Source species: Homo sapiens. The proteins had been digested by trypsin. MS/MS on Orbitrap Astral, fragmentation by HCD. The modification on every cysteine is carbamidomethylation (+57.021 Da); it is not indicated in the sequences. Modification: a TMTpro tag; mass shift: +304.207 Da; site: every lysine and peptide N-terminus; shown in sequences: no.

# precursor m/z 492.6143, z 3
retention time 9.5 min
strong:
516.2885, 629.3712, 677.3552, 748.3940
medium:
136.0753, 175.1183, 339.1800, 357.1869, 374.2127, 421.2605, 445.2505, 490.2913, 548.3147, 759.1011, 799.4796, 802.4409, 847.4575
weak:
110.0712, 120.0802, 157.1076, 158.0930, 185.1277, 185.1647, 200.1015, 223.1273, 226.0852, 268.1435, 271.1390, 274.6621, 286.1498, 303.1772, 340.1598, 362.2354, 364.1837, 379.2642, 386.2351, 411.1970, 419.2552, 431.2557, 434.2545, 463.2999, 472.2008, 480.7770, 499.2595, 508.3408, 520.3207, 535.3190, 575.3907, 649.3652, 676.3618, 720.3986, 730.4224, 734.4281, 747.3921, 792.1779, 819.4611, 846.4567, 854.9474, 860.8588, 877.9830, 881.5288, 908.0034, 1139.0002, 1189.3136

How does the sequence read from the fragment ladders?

The precursor at m/z 492.6143 with charge 3+ has a neutral mass of 1474.821 Da.

y-ion series, C-terminus onward, starting at 19.018 (water plus a proton):
y1 175.1183: +156.1005 = R
y2 303.1772: +128.0589 = Q
y3 374.2127: +71.0355 = A
y4 445.2505: +71.0378 = A
y5 516.2885: +71.0380 = A
y6 629.3712: +113.0827 = L/I
y8 799.4796: +170.1084 = a gap consistent with A + V, or G + L/I
Spacing between the final y ion and MH+: 676.35 = maybe W + W, after taking off the terminal +304.21

b ladder (N-terminus first), start = proton (1.007):
b1 362.2354: +361.2281 = G with the terminal +304.21
b2 548.3147: +186.0793 = W
b3 677.3552: +129.0405 = E
b4 748.3940: +71.0388 = A
b5 847.4575: +99.0635 = V

The peptide matched here is GWEAVLAAAQR; its mass is calculated as 1474.822 Da. The ladders do not distinguish L from I.

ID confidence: 0.99
Fragment ions:
175.1183 y1
303.1772 y2
374.2127 y3
445.2505 y4
223.1273 y4(2+)
516.2885 y5
629.3712 y6
799.4796 y8
362.2354 b1
548.3147 b2
677.3552 b3
748.3940 b4
847.4575 b5
157.1076 y1-H2O
158.0930 y1-NH3
286.1498 y2-NH3
357.1869 y3-NH3
499.2595 y5-NH3
520.3207 a2
649.3652 a3
720.3986 a4
819.4611 a5
185.1277 internal-LA
200.1015 internal-AQ
271.1390 internal-AAQ